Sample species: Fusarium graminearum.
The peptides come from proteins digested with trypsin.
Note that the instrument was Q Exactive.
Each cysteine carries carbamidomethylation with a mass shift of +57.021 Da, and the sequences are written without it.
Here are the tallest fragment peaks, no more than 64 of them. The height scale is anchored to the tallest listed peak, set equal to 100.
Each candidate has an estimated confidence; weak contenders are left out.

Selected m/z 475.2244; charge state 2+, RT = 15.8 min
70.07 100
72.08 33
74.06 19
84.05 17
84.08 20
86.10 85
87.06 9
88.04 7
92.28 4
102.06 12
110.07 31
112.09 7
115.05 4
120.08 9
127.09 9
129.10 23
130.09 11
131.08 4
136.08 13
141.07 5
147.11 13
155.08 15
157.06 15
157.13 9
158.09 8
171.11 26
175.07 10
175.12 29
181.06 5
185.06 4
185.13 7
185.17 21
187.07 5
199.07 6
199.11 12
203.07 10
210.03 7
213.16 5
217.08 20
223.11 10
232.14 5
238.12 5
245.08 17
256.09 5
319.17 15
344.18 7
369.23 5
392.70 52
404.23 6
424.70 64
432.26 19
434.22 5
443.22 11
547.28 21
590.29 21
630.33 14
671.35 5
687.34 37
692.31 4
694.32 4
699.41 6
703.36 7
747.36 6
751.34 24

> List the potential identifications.
  TPGM[+15.9949]DLSGR, probability 99%

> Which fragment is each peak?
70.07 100 immonium P
72.08 33 ?
74.06 19 a(1)+
84.05 17 ?
84.08 20 ?
86.10 85 immonium L/I
87.06 9 ?
88.04 7 immonium D
92.28 4 ?
102.06 12 ?
110.07 31 ?
112.09 7 immonium R-NH3
115.05 4 ?
120.08 9 ?
127.09 9 int. PG-CO
129.10 23 ?
130.09 11 ?
131.08 4 ?
136.08 13 ?
141.07 5 ?
147.11 13 ?
155.08 15 int. PG
157.06 15 ?
157.13 9 ?
158.09 8 y(1)-NH3+
171.11 26 a(2)+
175.07 10 ?
175.12 29 y(1)+
181.06 5 ?
185.06 4 ?
185.13 7 ?
185.17 21 ?
187.07 5 ?
199.07 6 ?
199.11 12 b(2)+
203.07 10 ?
210.03 7 ?
213.16 5 ?
217.08 20 ?
223.11 10 ?
232.14 5 y(2)+
238.12 5 b(3)-H2O+
245.08 17 ?
256.09 5 ?
319.17 15 y(3)+
344.18 7 ?
369.23 5 ?
392.70 52 y(8)-CH4SO++
404.23 6 ?
424.70 64 y(8)++
432.26 19 y(4)+
434.22 5 ?
443.22 11 precursor-CH4SO++
547.28 21 y(5)+
590.29 21 ?
630.33 14 y(6)-CH4SO+
671.35 5 ?
687.34 37 y(7)-CH4SO+
692.31 4 ?
694.32 4 y(6)+
699.41 6 ?
703.36 7 ?
747.36 6 ?
751.34 24 y(7)+

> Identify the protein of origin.
Enoyl reductase (ER) domain-containing protein (MDCFG202_LOCUS25485, A0A9N8NJE2, Gibberella zeae), residues 71 to 79 (shared; other genes: 1).